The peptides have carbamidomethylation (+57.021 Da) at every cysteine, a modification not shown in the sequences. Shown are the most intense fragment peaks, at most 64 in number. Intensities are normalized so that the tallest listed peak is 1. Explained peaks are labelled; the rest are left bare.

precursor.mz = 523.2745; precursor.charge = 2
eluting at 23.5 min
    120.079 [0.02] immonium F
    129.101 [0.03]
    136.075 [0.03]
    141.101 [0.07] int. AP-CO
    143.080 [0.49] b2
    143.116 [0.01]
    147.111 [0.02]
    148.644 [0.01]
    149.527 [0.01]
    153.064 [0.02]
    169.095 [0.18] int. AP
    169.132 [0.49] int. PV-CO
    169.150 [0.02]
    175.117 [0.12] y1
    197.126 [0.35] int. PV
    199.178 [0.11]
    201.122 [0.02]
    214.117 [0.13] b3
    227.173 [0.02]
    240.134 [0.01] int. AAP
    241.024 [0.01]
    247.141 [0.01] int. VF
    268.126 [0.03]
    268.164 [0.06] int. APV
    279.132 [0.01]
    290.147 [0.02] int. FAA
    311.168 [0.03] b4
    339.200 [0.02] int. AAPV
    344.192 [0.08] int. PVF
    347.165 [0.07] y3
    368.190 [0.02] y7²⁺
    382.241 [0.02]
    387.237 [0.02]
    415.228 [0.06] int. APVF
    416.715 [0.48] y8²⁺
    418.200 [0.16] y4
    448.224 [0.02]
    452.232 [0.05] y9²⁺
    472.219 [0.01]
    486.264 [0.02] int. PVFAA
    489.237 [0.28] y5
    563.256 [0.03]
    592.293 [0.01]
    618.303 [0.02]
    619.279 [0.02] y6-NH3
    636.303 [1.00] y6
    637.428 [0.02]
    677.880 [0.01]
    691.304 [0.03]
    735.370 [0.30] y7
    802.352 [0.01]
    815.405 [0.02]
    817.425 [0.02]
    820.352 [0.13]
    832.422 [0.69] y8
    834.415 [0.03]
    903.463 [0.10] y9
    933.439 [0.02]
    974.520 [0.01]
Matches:
* AAAPVFAAGDR, 99%
PTMs: none
Bond coverage: 8 of 10
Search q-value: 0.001
Cleavage: one end was not made by the enzyme
Residues whose order the peaks leave open: G9-D10

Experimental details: Peptides were produced with trypsin as the protease. Instrument: Orbitrap Exploris 480; fragmentation: HCD.